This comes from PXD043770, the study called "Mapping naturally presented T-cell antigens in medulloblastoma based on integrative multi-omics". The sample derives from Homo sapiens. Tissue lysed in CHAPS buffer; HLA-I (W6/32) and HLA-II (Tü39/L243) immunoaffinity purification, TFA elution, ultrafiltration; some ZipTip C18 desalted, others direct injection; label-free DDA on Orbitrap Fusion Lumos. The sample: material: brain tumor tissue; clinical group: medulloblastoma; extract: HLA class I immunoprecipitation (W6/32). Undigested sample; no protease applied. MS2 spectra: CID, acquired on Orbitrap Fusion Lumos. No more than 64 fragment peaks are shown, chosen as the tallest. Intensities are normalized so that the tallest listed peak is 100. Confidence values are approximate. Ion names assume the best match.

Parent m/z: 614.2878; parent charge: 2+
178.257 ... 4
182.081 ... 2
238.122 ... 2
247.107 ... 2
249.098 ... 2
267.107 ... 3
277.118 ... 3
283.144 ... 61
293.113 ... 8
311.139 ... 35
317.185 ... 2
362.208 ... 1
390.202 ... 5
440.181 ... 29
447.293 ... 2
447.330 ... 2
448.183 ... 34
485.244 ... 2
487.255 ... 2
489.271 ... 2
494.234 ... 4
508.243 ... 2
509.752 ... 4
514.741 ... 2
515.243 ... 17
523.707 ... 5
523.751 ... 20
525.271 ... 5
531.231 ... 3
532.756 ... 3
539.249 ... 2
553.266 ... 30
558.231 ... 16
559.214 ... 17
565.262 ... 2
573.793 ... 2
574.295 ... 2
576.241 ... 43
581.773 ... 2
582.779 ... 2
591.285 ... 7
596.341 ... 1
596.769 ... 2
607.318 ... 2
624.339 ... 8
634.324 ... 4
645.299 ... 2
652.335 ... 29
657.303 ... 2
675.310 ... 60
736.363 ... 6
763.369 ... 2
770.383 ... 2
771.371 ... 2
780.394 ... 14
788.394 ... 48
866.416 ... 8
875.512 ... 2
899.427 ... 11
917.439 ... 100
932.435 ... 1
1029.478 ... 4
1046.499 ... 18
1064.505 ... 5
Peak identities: 283.144 a2 | 675.310 y5 | 788.394 y6 | 576.241 y4 | 311.139 b2 | 448.183 y3 | 553.266 b4 | 652.335 b5 | 440.181 b3 | 523.751 b8(2+) | 1046.499 b8 | 559.214 y4-NH3 | 558.231 y4-H2O | 780.394 b6 | 624.339 a5 | 293.113 y2-H2O | 525.271 a4 | 1064.505 y8 | 390.202 internal FEL | 634.324 b5-H2O | 494.234 internal VQHE | 532.756 y8(2+) | 277.118 internal FE | 267.107 internal HE | 771.371 y6-NH3 | 514.741 b8-H2O(2+) | 182.081 y1 | 249.098 internal HE-H2O | 770.383 y6-H2O | 657.303 y5-H2O | 489.271 internal FELV | 763.369 b6-NH3
Match: YFELVQHEY, probability 99%
Chemical formula: C59H78N12O17
Monoisotopic mass: 1226.5608 Da
Mass error: +0.2 ppm
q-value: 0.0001
Protein: Tumor necrosis factor alpha-induced protein 3 (TNFAIP3, P21580)
Protein positions: 345-353
Taxon: Homo sapiens
Observed mass: 1226.561 Da